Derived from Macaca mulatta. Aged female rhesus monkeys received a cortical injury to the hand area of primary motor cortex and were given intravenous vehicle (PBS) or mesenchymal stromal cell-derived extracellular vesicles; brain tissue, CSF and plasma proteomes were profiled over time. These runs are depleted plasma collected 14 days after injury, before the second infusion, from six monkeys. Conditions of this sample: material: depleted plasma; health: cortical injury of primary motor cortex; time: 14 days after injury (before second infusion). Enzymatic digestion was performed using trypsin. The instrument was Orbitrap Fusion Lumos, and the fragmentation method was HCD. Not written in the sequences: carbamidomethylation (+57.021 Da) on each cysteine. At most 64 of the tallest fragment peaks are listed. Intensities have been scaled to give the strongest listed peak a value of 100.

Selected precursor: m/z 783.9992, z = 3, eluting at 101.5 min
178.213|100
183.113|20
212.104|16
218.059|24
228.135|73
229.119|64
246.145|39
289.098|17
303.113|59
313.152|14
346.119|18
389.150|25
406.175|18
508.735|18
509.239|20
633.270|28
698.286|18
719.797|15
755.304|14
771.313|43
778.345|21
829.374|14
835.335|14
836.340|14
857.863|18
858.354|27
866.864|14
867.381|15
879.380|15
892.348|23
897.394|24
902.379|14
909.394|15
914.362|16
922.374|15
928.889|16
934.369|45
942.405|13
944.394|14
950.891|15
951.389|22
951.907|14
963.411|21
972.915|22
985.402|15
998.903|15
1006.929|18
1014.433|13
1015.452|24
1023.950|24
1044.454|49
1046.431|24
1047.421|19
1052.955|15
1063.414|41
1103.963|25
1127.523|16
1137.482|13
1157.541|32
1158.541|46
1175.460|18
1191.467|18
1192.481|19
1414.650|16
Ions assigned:
m/z 246.15: y2
m/z 406.18: y3
m/z 303.11: b3
m/z 897.39: b8
m/z 1044.45: b9
m/z 1157.54: b10
m/z 719.80: b12(2+)
m/z 944.39: b16(2+)
m/z 972.92: b17(2+)
m/z 228.14: y2-H2O
m/z 229.12: y2-NH3
m/z 389.15: y3-NH3
m/z 1015.45: y17-H2O(2+)
m/z 879.38: b8-H2O
m/z 346.12: internal QGC
m/z 1158.54: b10+i
Shortlist:
1. AACTQLHDFLQEYGTQGCQV, carrying an aluminium ion in place of three protons (+23.958 Da) at an undetermined site - 40%